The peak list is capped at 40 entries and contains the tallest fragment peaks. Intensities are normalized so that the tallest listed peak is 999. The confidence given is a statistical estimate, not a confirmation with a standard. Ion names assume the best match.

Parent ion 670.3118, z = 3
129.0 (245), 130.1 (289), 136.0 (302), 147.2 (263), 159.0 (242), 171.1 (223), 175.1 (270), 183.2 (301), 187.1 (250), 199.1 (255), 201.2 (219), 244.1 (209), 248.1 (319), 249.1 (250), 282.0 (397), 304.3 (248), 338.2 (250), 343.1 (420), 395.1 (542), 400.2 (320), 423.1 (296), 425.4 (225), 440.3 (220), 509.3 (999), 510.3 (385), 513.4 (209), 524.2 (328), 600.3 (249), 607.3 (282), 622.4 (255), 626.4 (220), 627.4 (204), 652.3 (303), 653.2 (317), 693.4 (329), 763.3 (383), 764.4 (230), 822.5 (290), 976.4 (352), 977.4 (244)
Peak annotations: y1 at 175.1 | y3 at 343.1 | y5 at 607.3 | y5^2 at 304.3 | b3 at 338.2 | b5 at 600.3 | b6 at 763.3 | b8 at 976.4 | y5-H3PO4 at 509.3 | y6-H3PO4 at 622.4 | y7-H3PO4 at 693.4 | y8-H3PO4 at 822.5 | imm(Y) at 136.0 | y5-H3PO4 M+1 at 510.3 | b6 M+1 at 764.4 | b8 M+1 at 977.4
ID: EHAFDYVNIEALPS(ph)PAR [99%]
Chemical formula: C87H130N23O30P
Error: +2.2 ppm
Share of listed intensity explained: 45%
Cleavages seen: 7 of 16
From protein: RWD domain-containing protein 2B (Rwdd2b, Q99M03)
Species: Mus musculus
Precursor neutral mass: 2007.914 Da
Order taken from the database: E1-A3, F4-D5, V7-N8, I9-L12, P13-S14, P15-A16

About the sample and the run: The sample is from Mus musculus. The experiment used Orbitrap Fusion Lumos as its mass spectrometer. MS2 resolution: low (0.5 m/z tolerance).